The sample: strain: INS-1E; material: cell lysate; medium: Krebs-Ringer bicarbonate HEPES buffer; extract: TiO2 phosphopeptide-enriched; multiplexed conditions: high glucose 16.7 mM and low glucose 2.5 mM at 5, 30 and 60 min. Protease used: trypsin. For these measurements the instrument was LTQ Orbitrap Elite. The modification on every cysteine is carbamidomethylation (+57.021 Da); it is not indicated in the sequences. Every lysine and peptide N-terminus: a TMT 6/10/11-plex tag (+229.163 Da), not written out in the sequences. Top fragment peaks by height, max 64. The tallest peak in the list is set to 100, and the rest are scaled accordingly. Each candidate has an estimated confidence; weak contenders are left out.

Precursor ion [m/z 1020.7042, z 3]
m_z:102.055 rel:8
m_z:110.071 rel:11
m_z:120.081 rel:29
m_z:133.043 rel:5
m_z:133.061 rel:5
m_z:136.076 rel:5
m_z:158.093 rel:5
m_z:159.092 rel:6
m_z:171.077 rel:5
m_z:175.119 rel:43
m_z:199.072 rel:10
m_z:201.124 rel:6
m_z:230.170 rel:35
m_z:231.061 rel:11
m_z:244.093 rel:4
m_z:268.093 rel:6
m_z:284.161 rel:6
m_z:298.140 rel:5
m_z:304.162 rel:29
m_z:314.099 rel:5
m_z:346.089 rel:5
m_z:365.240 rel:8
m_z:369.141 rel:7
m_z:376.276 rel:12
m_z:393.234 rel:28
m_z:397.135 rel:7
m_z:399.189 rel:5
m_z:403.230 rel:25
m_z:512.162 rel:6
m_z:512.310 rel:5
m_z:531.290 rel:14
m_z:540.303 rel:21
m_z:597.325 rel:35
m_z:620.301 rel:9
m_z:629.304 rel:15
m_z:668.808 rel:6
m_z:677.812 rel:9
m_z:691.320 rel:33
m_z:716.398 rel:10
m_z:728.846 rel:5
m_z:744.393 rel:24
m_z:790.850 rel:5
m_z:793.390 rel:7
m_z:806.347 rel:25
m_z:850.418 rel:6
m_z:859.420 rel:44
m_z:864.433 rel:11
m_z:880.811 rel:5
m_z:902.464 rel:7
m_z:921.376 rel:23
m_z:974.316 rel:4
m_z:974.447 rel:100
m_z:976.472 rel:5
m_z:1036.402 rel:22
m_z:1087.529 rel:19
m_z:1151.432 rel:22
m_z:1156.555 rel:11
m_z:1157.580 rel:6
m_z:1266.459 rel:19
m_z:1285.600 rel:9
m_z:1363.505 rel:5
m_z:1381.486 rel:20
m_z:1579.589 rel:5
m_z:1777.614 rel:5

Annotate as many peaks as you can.
175.119 y1
304.162 y2
403.230 y3
531.290 y4
691.320 y5
806.347 y6
921.376 y7
1036.402 y8
1151.432 y9
1266.459 y10
1381.486 y11
393.234 b1
540.303 b2
597.325 b3
744.393 b4
859.420 b5
974.447 b6
1087.529 b7
158.093 y1-NH3
1156.555 b8-H3PO4
1285.600 b9-H3PO4
365.240 a1
512.310 a2
716.398 a4
231.061 int DD
346.089 int DDD
102.055 imm. E
120.081 imm. F
133.043 imm. C(cam)
136.076 imm. Y
230.170 cleaved tag

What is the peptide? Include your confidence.
YFGFDDLS[Phospho]ES[Phospho]EDDDDDDCQVER 99%

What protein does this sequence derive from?
Wings apart-like protein homolog (Wapl, D4ADT3), residues 460 to 481 (not unique: other genes encoding it, 1).

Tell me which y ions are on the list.
y1, y2, y3, y4, y5, y6, y7, y8, y9, y10 and y11.

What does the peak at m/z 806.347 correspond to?
mz=806.347; ion=y6; description=the last 6 residues (DCQVER), charge 1+

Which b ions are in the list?
b1, b2, b3, b4, b5, b6 and b7.